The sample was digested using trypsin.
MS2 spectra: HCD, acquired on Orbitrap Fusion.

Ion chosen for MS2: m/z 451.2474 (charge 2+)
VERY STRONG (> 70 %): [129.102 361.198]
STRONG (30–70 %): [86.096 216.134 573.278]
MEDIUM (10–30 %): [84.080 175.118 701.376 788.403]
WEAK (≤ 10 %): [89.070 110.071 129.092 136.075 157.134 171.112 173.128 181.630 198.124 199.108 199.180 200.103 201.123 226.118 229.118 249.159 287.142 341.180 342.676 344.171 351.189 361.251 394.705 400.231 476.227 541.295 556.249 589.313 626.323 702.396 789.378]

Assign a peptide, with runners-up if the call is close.
ISKPDWR (very strong)

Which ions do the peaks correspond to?
84.080  imm. K-NH3
86.096  imm. L/I
173.128  a2
175.118  y1
198.124  SK-H2O internal
201.123  b2
216.134  SK internal
287.142  y4++
341.180  KPD internal
342.676  y5-NH3++
344.171  y2-NH3
351.189  y5++
361.198  y2
394.705  y6++
476.227  y3
541.295  b5
556.249  y4-NH3
573.278  y4
701.376  y5
788.403  y6

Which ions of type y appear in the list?
y1, y2, y3, y4, y5 and y6.

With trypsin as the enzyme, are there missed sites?
None present.